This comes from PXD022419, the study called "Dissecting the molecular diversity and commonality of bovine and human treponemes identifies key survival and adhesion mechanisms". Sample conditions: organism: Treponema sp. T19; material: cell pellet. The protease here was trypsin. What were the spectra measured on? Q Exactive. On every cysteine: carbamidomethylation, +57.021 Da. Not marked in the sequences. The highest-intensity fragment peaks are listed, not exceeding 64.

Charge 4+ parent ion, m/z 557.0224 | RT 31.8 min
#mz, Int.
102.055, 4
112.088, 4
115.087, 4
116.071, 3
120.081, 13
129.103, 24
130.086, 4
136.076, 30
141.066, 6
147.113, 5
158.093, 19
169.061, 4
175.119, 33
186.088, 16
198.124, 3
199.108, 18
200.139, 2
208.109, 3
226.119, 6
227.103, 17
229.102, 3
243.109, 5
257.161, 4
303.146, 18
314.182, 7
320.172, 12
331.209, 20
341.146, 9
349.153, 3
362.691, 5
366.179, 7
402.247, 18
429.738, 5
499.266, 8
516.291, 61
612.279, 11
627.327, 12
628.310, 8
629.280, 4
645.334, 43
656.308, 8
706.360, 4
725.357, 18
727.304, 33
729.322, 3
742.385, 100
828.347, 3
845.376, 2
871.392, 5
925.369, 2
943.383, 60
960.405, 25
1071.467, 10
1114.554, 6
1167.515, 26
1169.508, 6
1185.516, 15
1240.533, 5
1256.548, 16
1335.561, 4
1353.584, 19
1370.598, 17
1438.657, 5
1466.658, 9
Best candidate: YRYEDTDKNANLPENAGVR (high, 99%)
PTMs: none
Precursor mass error: +4.3 ppm
Matched intensity: 80%
Cleavages seen: 15 of 18
Protein: Dipeptidase (HMPREF9195_00559, A0AA87NTU3)
Precursor neutral mass: 2224.060 Da
Order not fixed by the main ion series: Y1-R2, Y3-E4, G17-V18
Peaks accounted for: 102.06 imm. E | 112.09 imm. R-NH3 | 136.08 imm. Y | 158.09 y1-NH3 | 175.12 y1 | 186.09 int. NA | 199.11 int. PE-CO | 227.10 int. PE | 243.11 int. NAG | 257.16 y2-NH3 | 303.15 b2-NH3 | 314.18 y3-NH3 | 320.17 b2 | 331.21 y3 | 341.15 int. PEN | 362.69 y7-H2O(2+) | 402.25 y4 | 499.27 y5-NH3 | 516.29 y5 | 612.28 b4 | 627.33 y6-H2O | 628.31 y6-NH3 | 645.33 y6 | 725.36 y7-NH3 | 727.30 b5 | 742.39 y7 | 828.35 b6 | 925.37 b7-H2O | 943.38 b7 | 1071.47 b8 | 1167.52 b9-H2O | 1185.52 b9 | 1256.55 b10 | 1353.58 b11-NH3 | 1370.60 b11 | 1466.66 b12-NH3